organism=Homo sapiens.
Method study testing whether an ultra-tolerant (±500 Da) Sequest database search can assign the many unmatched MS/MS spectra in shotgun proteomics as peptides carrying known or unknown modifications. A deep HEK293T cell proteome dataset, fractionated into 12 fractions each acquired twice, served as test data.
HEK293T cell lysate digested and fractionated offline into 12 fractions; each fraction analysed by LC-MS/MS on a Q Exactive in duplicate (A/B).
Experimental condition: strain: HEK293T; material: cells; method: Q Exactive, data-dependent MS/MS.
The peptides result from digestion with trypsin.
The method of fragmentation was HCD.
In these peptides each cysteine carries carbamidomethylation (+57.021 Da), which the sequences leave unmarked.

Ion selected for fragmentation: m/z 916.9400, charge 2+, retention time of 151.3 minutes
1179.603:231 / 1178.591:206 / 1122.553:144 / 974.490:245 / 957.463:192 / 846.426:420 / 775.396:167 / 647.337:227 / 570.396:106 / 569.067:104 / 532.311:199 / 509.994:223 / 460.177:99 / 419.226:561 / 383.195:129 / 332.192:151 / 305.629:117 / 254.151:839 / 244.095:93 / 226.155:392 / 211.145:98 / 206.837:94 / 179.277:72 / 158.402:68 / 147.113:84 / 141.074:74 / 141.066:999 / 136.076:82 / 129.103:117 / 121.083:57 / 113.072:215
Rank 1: [Carbamyl]-PLENGTGFQAQDISGQK (0.99)
Mods: carbamylation on the N-terminus | Chemical formula: C77H121N23O29 | Calculated mass: 1831.8701 Da | Intensity explained: 80% | Backbone bonds with an ion: 12 of 16 | Neutral mass: 1831.865 Da | Stretches of unproven order: N4-T6, G7-F8, G15-Q16
Fragment assignments: 147.113 [y(1)]; 332.192 [y(3)]; 419.226 [y(4)]; 532.311 [y(5)]; 647.337 [y(6)]; 775.396 [y(7)]; 846.426 [y(8)]; 974.490 [y(9)]; 1178.591 [y(11)]; 141.066 [b(1)]; 254.151 [b(2)]; 383.195 [b(3)]; 129.103 [y(1)-H2O]; 957.463 [y(9)-NH3]; 113.072 [a(1)]; 226.155 [a(2)]; 244.095 [int EN]; 1179.603 [y(11) 13C]